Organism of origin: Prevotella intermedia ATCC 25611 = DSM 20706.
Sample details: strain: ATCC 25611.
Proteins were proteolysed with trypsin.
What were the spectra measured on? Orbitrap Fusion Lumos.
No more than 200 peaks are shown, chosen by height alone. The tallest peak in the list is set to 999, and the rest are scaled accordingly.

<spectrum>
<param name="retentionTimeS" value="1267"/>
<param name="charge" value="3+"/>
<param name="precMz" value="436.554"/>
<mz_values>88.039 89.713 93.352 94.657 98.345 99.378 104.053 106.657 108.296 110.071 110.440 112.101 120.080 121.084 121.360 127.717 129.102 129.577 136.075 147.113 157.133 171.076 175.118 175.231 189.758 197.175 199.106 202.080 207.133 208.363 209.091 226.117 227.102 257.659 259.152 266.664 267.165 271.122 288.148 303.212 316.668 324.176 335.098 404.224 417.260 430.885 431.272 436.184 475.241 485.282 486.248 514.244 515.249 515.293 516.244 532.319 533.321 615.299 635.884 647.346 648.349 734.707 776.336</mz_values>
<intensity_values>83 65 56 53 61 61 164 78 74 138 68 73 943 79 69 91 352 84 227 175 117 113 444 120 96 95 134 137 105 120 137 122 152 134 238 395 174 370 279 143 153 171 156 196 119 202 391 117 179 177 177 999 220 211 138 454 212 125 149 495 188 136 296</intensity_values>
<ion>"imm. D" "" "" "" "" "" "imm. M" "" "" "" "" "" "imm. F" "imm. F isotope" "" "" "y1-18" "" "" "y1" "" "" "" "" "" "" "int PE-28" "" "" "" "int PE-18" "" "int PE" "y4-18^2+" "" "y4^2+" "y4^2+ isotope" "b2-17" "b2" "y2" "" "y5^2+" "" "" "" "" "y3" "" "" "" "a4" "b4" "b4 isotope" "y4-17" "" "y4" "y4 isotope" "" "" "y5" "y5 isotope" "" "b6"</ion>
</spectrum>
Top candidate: MRPEFDTQRK
Match confidence: 0.99
Mods: none
Backbone bonds with an ion: 7 of 9
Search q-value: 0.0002
Neutral mass: 1306.640 Da
Residues whose order the peaks leave open: M1-R2, P3-E4